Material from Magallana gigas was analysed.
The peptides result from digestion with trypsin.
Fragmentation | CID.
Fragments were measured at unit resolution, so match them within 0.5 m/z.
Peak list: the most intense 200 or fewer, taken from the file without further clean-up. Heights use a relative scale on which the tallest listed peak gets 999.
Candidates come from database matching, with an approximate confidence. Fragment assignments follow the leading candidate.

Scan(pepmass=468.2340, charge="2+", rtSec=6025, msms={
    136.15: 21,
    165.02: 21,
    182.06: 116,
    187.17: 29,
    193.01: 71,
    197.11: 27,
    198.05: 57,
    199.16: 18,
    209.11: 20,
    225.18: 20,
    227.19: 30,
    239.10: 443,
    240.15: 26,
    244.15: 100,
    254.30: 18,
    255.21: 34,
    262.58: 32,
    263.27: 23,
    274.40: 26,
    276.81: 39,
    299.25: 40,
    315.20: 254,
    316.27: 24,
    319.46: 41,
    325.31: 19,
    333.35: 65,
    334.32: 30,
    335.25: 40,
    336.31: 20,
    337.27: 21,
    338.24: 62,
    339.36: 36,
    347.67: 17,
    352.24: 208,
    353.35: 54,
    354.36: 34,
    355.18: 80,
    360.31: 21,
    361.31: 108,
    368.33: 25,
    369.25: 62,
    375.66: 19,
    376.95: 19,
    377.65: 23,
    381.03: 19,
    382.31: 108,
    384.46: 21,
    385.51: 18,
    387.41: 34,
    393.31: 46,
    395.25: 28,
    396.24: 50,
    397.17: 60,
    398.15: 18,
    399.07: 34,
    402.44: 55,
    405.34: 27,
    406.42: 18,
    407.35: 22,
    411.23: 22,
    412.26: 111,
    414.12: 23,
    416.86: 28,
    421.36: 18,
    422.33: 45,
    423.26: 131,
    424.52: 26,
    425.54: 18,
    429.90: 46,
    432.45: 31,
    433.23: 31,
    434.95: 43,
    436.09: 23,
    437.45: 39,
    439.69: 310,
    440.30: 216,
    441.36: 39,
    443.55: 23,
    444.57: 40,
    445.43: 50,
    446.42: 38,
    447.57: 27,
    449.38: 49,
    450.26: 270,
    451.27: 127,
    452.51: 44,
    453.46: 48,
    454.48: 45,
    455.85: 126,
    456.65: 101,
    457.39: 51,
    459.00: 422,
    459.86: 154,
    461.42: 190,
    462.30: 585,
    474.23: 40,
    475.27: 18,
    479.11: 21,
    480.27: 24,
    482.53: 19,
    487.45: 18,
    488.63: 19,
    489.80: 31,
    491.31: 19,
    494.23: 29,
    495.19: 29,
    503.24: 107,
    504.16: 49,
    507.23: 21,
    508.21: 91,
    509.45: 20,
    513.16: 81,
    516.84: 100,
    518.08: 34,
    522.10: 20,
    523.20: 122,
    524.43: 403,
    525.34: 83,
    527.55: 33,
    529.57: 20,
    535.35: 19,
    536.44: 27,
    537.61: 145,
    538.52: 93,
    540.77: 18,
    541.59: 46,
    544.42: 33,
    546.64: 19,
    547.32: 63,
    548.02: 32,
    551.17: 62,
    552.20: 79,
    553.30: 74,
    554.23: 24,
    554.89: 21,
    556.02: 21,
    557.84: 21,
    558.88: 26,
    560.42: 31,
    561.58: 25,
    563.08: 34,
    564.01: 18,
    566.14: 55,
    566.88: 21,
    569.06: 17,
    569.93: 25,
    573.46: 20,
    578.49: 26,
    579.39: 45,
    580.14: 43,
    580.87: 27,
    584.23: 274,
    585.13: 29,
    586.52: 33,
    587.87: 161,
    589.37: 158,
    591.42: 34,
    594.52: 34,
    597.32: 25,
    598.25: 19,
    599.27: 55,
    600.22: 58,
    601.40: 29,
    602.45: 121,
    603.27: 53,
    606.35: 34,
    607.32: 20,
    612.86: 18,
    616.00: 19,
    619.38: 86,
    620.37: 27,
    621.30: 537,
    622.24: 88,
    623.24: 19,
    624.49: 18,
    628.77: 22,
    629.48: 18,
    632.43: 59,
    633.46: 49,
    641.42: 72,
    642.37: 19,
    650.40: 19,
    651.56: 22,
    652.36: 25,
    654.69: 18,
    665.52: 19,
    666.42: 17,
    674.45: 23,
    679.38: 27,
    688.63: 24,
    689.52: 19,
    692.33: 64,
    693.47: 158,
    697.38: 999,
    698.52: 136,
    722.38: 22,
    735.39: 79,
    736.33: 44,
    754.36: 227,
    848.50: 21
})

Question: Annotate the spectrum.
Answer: {"182.06": "y1+ +Y", "239.10": "y2+ +G", "352.24": "y3+ +I", "423.26": "y4+ +A", "524.43": "y5+ +T", "621.30": "y6+ +P", "692.33": "y7+ +A", "244.15": "b2+ +GW", "315.20": "b3+ +A", "412.26": "b4+ +P", "513.16": "b5+ +T", "584.23": "b6+ +A", "697.38": "b7+ +I", "754.36": "b8+ +G", "679.38": "b7-H2O+", "459.00": "precursor-H2O++", "136.15": "imm(Y)", "353.35": "y3+ isotope", "525.34": "y5+ isotope", "585.13": "b6+ isotope", "622.24": "y6+ isotope", "698.52": "b7+ isotope"}

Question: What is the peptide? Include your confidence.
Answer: GWAPTAIGY
Probability: 0.99

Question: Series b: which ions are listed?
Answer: b2, b3, b4, b5, b6, b7 and b8.